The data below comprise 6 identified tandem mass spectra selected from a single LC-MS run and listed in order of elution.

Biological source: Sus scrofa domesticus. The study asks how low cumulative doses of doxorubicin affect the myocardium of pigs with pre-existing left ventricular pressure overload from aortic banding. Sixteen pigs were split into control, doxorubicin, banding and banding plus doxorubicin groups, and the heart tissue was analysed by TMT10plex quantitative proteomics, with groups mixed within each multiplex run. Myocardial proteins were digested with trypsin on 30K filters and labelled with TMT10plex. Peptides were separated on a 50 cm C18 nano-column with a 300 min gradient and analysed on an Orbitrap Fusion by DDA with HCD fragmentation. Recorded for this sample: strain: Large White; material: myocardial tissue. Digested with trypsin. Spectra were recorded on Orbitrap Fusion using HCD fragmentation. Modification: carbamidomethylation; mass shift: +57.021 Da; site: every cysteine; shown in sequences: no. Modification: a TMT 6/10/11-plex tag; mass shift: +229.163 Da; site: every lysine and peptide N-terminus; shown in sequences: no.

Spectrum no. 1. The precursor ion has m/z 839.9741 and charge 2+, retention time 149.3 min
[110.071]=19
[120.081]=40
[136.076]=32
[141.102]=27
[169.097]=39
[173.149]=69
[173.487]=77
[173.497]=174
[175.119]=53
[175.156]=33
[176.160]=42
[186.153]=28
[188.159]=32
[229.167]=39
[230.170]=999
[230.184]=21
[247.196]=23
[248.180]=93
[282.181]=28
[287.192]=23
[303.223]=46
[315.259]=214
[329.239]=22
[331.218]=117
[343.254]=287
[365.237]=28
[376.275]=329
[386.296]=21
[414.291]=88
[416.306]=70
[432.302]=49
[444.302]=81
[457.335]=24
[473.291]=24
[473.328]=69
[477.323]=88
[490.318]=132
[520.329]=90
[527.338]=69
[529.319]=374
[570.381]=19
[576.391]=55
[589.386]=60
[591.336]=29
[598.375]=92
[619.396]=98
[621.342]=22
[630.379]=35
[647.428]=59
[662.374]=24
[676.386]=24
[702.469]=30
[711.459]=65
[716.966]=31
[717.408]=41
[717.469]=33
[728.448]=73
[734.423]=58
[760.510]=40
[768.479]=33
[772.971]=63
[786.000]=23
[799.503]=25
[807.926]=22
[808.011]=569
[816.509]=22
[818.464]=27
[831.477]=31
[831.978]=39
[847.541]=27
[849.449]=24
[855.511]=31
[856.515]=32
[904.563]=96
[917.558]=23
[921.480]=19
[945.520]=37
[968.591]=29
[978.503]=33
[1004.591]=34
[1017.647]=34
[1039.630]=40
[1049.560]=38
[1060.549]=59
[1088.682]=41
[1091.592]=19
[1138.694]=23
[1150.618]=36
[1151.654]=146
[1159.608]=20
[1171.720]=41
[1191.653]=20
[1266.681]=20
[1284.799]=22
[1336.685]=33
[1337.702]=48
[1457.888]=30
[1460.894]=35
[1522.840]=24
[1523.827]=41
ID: IWTSIDDVGSK
Confidence in the match: confident
Other possibilities: none close
Precursor mass error: -0.4 ppm | Bonds covered: 9 of 10 | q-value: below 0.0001 | Protein: Basigin (BSG, A0A0B8RT65) | Protein's organism: Sus scrofa | Observed mass: 1677.934 Da | Order not fixed by the main ion series: G9-S10
Assigned peaks: 230.170: cleaved tag | 315.259: a1 | 343.254: b1 | 376.275: y1 | 520.329: y3 | 619.396: y4 | 630.379: b3 | 717.408: b4 | 734.423: y5 | 849.449: y6 | 945.520: b6 | 1049.560: y8 | 1060.549: b7 | 1150.618: y9 | 1159.608: b8 | 1336.685: y10
Further peaks fit a co-eluting peptide: TLM(+15.99)ALGSLAVTK (2+), giving 444.302: b2 | 477.323: y2 | 576.391: y3 | 591.336: b3 | 647.428: y4 | 662.374: b4 | 760.510: y5 | 847.541: y6 | 904.563: y7 | 1017.647: y8 | 1088.682: y9

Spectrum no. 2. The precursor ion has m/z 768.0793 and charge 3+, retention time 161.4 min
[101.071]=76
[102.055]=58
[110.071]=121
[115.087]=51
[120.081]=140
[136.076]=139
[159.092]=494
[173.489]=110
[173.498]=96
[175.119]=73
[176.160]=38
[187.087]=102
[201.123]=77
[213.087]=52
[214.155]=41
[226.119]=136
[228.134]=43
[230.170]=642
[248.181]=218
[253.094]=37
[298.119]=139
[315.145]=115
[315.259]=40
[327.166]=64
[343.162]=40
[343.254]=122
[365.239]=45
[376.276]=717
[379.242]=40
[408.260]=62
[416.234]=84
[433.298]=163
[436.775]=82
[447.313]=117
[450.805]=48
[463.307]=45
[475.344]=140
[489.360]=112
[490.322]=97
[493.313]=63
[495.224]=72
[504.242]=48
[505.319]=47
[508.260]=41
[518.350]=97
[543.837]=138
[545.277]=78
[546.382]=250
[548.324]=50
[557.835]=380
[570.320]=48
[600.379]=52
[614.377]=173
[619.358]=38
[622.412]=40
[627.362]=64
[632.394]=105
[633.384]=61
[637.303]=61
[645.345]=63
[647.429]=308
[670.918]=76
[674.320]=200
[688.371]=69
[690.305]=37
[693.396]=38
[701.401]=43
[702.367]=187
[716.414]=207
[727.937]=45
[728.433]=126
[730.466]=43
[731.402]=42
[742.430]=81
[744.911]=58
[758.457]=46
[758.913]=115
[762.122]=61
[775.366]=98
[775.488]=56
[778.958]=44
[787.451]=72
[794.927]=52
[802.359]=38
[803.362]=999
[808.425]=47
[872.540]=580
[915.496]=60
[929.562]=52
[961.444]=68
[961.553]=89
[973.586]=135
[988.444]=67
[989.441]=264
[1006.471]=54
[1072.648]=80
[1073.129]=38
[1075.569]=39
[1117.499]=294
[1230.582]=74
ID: ADEEEWQIVTPQTGLK
Confidence in the match: confident
Other possibilities: none close
Precursor mass error: -4.2 ppm | Bonds covered: 14 of 15 | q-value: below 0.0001 | Observed mass: 2301.216 Da | Order not fixed by the main ion series: A1-D2
Assigned peaks: 101.071: imm(Q) | 102.055: imm(E) | 159.092: imm(W) | 201.123: internal-VT | 226.119: internal-PQ | 230.170: cleaved tag | 315.145: internal-WQ | 327.166: internal-TPQ | 376.276: y1 | 379.242: y5-H2O^2 | 416.234: b2 | 436.775: y6^2 | 489.360: y2 | 545.277: b3 | 546.382: y3 | 647.429: y4 | 674.320: b4 | 758.457: y5-NH3 | 775.366: a5 | 775.488: y5 | 803.362: b5 | 872.540: y6 | 961.444: a6 | 973.586: y7 | 989.441: b6 | 1072.648: y8 | 1117.499: b7 | 1230.582: b8

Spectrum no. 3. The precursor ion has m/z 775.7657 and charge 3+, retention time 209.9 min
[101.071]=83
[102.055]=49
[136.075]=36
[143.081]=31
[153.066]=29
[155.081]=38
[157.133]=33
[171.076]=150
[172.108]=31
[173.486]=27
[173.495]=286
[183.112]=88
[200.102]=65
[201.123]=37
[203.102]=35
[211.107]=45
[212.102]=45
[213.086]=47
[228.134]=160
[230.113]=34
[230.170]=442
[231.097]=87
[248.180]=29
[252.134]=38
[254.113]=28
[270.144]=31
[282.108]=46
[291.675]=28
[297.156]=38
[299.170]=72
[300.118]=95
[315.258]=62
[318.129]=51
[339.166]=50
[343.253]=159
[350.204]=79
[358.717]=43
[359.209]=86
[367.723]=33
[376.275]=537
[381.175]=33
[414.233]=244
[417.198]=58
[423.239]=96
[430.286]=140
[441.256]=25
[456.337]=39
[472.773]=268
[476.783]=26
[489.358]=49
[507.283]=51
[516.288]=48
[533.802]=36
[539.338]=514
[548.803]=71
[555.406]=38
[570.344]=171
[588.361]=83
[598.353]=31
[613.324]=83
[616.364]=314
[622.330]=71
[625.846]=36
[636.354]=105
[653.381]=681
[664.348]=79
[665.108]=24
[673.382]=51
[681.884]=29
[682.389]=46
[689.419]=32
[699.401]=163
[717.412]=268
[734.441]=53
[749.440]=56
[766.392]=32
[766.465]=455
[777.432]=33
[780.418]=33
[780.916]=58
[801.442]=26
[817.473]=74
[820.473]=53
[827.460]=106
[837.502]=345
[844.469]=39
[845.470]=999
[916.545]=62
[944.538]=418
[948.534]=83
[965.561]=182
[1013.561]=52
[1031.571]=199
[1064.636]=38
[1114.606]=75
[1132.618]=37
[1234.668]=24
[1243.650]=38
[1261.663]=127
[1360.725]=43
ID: LSWTQVSTEVQALNYK
Confidence in the match: confident
Other possibilities: none close
Precursor mass error: -1.3 ppm | Bonds covered: 15 of 15 | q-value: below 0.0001 | Observed mass: 2324.275 Da | Order not fixed by the main ion series: none
Assigned peaks: 101.071: imm(Q) | 102.055: imm(E) | 136.075: imm(Y) | 172.108: internal-QA-CO | 200.102: internal-QA | 203.102: internal-TE-CO | 212.102: internal-TQ-H2O | 213.086: internal-TE-H2O | 228.134: internal-QV | 230.113: internal-TQ | 230.170: cleaved tag | 231.097: internal-TE | 299.170: internal-VQA | 300.118: internal-STE-H2O | 315.258: a1 | 318.129: internal-STE | 343.253: b1 | 376.275: y1 | 417.198: internal-VSTE | 430.286: b2 | 539.338: y2 | 598.353: b3-H2O | 616.364: b3 | 636.354: y3-NH3 | 653.381: y3 | 689.419: a4 | 699.401: b4-H2O | 717.412: b4 | 749.440: y4-NH3 | 766.465: y4 | 817.473: a5 | 820.473: y5-NH3 | 827.460: b5-H2O | 837.502: y5 | 845.470: b5 | 916.545: a6 | 944.538: b6 | 948.534: y6-NH3 | 965.561: y6 | 1013.561: b7-H2O | 1031.571: b7 | 1064.636: y7 | 1114.606: b8-H2O | 1132.618: b8 | 1243.650: b9-H2O | 1261.663: b9 | 1360.725: b10

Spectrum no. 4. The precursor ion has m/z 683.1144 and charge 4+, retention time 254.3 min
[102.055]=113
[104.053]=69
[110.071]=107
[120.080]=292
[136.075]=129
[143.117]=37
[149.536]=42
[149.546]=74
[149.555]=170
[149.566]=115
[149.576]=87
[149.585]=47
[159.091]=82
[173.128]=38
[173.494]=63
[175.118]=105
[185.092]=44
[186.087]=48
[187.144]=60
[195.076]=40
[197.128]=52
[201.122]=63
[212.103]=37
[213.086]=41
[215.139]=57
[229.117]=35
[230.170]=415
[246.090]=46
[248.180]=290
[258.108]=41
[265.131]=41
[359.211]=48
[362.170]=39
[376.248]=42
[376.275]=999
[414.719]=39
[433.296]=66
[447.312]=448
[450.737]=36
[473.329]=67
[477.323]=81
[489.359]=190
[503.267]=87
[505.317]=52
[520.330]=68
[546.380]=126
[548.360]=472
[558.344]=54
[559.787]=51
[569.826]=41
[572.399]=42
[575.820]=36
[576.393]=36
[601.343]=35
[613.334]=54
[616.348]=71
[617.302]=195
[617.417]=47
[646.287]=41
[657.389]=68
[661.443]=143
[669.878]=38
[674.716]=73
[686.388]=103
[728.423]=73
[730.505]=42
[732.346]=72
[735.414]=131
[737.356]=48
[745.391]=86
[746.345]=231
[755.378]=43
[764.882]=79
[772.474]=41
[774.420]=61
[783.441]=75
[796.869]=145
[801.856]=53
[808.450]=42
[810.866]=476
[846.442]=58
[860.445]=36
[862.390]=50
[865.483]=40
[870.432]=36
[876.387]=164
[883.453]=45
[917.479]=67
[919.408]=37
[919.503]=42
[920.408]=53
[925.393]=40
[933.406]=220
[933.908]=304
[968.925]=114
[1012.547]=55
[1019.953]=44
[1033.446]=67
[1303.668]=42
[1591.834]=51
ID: GSELETAMETLINVFHAHSGK
Confidence in the match: confident
Other possibilities: none close
Precursor mass error: +0.9 ppm | Bonds covered: 14 of 20 | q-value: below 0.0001 | Observed mass: 2728.428 Da | Order not fixed by the main ion series: G1-E3, M8-L11, N13-V14
Assigned peaks: 102.055: imm(E) | 104.053: imm(M) | 110.071: imm(H) | 120.080: imm(F) | 230.170: cleaved tag | 376.275: y1 | 433.296: y2 | 503.267: b3 | 520.330: y3 | 613.334: y9^2 | 616.348: b4 | 657.389: y4 | 669.878: y10^2 | 728.423: y5 | 745.391: b5 | 846.442: b6 | 865.483: y6 | 917.479: b7 | 1012.547: y7

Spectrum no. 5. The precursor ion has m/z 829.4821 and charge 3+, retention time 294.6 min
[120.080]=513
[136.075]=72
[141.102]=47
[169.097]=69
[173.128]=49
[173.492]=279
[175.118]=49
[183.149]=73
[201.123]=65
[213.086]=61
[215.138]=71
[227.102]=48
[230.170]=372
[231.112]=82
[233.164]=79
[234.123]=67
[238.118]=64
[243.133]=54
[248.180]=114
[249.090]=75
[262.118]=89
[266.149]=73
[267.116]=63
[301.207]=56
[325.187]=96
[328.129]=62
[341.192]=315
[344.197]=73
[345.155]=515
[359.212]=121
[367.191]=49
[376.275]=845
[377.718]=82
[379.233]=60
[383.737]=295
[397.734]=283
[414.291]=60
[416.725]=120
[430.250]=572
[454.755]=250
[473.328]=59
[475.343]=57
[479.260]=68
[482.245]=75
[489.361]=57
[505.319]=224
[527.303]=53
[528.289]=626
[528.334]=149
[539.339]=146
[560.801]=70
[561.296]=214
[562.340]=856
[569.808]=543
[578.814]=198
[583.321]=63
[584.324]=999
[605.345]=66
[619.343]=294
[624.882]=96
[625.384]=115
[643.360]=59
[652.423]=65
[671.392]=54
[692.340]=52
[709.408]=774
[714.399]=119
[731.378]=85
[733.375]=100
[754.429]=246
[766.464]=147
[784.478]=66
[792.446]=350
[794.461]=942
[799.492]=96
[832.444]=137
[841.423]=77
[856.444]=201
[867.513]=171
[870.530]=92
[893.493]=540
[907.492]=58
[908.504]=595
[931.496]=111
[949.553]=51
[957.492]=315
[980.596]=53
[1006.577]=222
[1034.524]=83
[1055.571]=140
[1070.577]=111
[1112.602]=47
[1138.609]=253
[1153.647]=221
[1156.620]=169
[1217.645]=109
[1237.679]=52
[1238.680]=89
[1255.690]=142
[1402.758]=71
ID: AINPELLEEPPALAFLYK
Confidence in the match: confident
Other possibilities: none close
Precursor mass error: +0.3 ppm | Bonds covered: 13 of 17 | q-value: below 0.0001 | Observed mass: 2485.424 Da | Order not fixed by the main ion series: P10-L13
Assigned peaks: 120.080: imm(F) | 136.075: imm(Y) | 230.170: cleaved tag | 301.207: b1 | 376.275: y1 | 414.291: b2 | 528.334: b3 | 539.339: y2 | 624.882: y9^2 | 625.384: b4 | 652.423: y3 | 754.429: b5 | 799.492: y4 | 867.513: b6 | 870.530: y5 | 980.596: b7 | 1238.680: b9
Further peaks fit a co-eluting peptide: M(+15.99)GVEAVMALLEGTPDTPACVVSLSGNQAVR (4+), giving 175.118: y1 | 731.378: y7 | 733.375: b5 | 832.444: b6 | 931.496: y9 | 1034.524: b8

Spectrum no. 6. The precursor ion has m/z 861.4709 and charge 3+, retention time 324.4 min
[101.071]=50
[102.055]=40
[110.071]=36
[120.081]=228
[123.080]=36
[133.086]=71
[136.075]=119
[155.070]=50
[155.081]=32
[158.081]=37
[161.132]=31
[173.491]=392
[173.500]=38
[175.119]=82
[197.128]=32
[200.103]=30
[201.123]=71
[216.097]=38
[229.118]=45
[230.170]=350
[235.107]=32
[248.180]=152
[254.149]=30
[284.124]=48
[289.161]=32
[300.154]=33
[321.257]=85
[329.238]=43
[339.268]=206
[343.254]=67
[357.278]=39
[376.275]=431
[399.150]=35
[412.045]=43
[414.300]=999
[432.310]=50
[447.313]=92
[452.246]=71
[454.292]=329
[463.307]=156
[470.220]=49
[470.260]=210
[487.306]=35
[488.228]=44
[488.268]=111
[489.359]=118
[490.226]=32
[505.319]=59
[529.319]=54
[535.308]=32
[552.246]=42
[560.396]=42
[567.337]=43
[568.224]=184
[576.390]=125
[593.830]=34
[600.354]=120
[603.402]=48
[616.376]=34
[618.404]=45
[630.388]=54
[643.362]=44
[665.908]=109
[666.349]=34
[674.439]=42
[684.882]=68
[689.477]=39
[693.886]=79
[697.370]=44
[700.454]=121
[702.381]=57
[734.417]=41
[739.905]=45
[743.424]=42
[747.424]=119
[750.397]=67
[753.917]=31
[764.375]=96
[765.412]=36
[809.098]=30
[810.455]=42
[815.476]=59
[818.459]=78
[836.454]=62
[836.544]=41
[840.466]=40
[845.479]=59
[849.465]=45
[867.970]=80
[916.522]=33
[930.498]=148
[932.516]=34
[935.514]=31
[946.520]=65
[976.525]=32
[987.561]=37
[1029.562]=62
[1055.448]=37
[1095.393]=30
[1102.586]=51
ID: LTEEIDVSDETGLDFLLSK
Confidence in the match: fairly confident
Other possibilities: none close
Precursor mass error: +5.0 ppm | Bonds covered: 10 of 18 | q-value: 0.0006 | Observed mass: 2581.391 Da | Order not fixed by the main ion series: T2-E4, S8-D14
Assigned peaks: 102.055: imm(E) | 120.081: imm(F) | 230.170: cleaved tag | 343.254: b1 | 376.275: y1 | 463.307: y2 | 576.390: y3 | 689.477: y4 | 702.381: b4 | 815.476: b5 | 836.544: y5 | 930.498: b6 | 1029.562: b7